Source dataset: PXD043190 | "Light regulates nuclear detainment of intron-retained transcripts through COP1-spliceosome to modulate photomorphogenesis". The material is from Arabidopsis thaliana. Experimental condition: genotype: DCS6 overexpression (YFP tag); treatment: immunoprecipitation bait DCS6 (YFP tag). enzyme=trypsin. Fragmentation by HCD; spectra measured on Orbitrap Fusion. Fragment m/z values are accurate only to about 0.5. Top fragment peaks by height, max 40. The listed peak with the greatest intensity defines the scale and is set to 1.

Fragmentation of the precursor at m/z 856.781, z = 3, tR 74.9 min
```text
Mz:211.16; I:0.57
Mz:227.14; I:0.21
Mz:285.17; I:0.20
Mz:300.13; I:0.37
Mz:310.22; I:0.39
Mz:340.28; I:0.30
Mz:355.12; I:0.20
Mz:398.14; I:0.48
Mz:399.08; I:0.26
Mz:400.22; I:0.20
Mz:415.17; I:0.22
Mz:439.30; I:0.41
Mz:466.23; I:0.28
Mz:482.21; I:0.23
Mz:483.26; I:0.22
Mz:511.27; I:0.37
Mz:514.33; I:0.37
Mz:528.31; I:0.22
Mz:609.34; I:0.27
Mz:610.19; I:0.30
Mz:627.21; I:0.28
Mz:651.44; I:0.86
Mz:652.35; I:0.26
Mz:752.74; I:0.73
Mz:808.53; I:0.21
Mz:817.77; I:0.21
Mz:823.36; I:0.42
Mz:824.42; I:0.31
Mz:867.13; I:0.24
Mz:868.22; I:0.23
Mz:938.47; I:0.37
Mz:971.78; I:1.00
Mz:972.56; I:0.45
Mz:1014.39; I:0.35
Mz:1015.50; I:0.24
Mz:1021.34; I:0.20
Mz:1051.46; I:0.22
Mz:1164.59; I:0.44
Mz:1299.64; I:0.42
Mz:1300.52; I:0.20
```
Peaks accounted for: 514.33 -> y_4, 651.44 -> y_5 +H, 823.36 -> y_7 +GD, 938.47 -> y_8 +D, 1051.46 -> y_9 +L, 1164.59 -> y_10 +L, 752.74 -> y_13(2+) +PEI, 971.78 -> y_17(2+), 1021.34 -> y_18(2+) +V, 415.17 -> b_4, 528.31 -> b_5 +L, 627.21 -> b_6 +V, 227.14 -> b_2-NH3, 398.14 -> b_4-NH3, 511.27 -> b_5-NH3, 609.34 -> b_6-H2O, 652.35 -> y_5+i
Proposed sequence: QDNGLVPIVEPEILLDGDHPIER [fairly confident, 90%]
Chemical formula: C113H182N30O38
Matched intensity: 51%
Backbone bonds with an ion: 10 of 22
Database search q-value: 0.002
Precursor neutral mass: 2567.321 Da
Residues the ladder does not order: Q1-G4, P7-E10, P11-I13, G17-D18, P20-R23